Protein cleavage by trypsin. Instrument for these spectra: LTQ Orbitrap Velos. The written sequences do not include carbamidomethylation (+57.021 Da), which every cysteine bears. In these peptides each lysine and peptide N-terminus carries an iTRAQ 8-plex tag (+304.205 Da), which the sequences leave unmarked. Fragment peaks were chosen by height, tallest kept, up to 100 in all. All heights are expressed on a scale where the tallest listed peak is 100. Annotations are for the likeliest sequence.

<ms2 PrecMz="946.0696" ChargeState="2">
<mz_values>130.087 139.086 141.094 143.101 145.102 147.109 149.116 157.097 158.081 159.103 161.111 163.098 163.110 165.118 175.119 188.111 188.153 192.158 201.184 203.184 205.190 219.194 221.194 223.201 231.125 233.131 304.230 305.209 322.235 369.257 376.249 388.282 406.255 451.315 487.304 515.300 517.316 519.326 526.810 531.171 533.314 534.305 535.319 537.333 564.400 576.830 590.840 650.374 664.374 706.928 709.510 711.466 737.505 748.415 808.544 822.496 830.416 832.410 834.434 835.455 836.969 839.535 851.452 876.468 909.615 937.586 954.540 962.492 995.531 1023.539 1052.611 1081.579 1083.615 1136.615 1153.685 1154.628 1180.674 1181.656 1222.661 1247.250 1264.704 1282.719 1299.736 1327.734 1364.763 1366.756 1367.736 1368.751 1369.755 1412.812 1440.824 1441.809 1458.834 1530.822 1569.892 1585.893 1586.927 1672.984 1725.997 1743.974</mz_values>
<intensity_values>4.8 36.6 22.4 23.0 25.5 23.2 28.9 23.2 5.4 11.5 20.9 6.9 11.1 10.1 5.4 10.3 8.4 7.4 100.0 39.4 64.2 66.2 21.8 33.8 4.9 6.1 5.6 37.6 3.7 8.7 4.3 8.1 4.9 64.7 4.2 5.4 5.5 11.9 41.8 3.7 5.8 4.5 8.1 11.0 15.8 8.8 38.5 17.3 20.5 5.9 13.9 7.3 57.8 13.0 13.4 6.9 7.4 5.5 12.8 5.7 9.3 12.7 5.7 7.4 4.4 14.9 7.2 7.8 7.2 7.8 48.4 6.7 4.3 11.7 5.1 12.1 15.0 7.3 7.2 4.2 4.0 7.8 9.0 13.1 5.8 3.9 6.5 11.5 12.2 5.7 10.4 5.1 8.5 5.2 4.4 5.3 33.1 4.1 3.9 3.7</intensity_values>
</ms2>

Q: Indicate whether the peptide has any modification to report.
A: No.

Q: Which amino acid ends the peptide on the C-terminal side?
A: Lysine, symbol K.

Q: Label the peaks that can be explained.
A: {"451.315": "y1", "564.400": "y2", "711.466": "y3", "839.535": "y4", "954.540": "y5", "1154.628": "y7", "737.505": "b1", "808.544": "b2", "937.586": "b3", "1052.611": "b4", "526.810": "b4(2+)", "1180.674": "b5", "590.840": "b5(2+)", "1327.734": "b6", "664.374": "b6(2+)", "1440.824": "b7", "822.496": "y4-NH3", "1136.615": "y7-H2O", "709.510": "a1", "1299.736": "a6", "305.209": "intact tag"}

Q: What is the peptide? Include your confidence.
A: KAEDQFLK
Match probability: 99%